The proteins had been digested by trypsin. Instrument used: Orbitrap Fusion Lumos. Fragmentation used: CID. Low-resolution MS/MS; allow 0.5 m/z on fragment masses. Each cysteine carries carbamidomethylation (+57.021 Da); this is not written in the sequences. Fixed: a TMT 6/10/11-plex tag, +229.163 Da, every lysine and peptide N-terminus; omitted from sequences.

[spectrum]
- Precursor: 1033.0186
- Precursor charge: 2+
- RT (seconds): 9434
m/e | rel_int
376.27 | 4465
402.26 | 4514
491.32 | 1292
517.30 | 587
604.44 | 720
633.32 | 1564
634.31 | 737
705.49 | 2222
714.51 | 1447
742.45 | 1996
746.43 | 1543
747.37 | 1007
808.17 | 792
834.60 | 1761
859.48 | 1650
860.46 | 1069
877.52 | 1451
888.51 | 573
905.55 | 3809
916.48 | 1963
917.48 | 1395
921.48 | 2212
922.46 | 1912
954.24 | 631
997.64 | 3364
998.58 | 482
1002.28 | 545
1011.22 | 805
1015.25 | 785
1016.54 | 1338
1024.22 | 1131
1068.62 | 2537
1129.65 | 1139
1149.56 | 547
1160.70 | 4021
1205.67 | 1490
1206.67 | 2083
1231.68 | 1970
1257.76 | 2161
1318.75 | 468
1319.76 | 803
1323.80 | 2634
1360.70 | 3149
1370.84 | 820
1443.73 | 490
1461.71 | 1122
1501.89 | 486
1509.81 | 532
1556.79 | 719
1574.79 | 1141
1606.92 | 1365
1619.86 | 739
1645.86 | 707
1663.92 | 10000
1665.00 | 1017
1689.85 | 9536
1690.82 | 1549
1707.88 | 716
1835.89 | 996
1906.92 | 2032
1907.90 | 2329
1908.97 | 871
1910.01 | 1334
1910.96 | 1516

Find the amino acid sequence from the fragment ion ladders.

Precursor m/z = 1033.0186, charge = 2+, neutral mass = 2064.023 Da.

y ions read from the C-terminal end; the starting point is water plus a proton (19.018):
y1 376.27: +357.25 = K(+229.16)
y2 491.32: +115.05 = D
y3 604.44: +113.12 = L/I
y4 705.49: +101.05 = T
y5 834.60: +129.11 = E
y6 997.64: +163.04 = Y
y7 1160.70: +163.06 = Y
y8 1323.80: +163.10 = Y
y9 1509.81: +186.01 = W
y10 1606.92: +97.11 = P
y11 1663.92: +57.00 = G
Beyond the last y ion, up to the whole peptide (MH+): 401.11 = a gap consistent with A + T, or D + G, after taking off the terminal +229.16

b ladder, read from the N-terminal end, beginning with a proton (1.007):
b2 402.26: +401.25 = a gap consistent with A + T, or D + G, after taking off the terminal +229.16
b(n) 742.45: +340.19 = a gap of unknown composition
b(n) 905.55: +163.10 = Y
b(n) 1068.62: +163.07 = Y
b(n) 1231.68: +163.06 = Y
b(n) 1360.70: +129.02 = E
b(n) 1461.71: +101.01 = T
b(n) 1574.79: +113.08 = L/I
b(n) 1689.85: +115.06 = D
How far from the last b ion to MH+ minus water? 357.17 = K(+229.16)

Together the steps give {401.25}GPWYYYETLDK, with each open stretch written as its mass. L = Leu or Ile.

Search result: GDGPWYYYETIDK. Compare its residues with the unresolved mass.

[+229.1629]-GD accounts for the 401.25 gap (calc. 401.211).
The peptide's calculated mass is 2064.025 Da.

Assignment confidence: almost certain, 99%
Labelled peaks: [(1663.92, "y11"), (1689.85, "b12"), (402.26, "b2"), (376.27, "y1"), (1160.70, "y7"), (905.55, "b6"), (997.64, "y6"), (1360.70, "b9"), (1323.80, "y8"), (1068.62, "b7"), (705.49, "y4"), (742.45, "b5"), (1231.68, "b8"), (834.60, "y5"), (1690.82, "b12 iso1"), (746.43, "y9-H2O++"), (877.52, "a6"), (714.51, "a5"), (1606.92, "y10"), (491.32, "y2"), (1574.79, "b11"), (1024.22, "prec-H2O++"), (1461.71, "b10"), (1665.00, "y11 iso1"), (604.44, "y3"), (1556.79, "b11-H2O"), (1645.86, "y11-H2O"), (888.51, "b6-NH3"), (1509.81, "y9"), (1443.73, "b10-H2O"), (998.58, "y6 iso1")]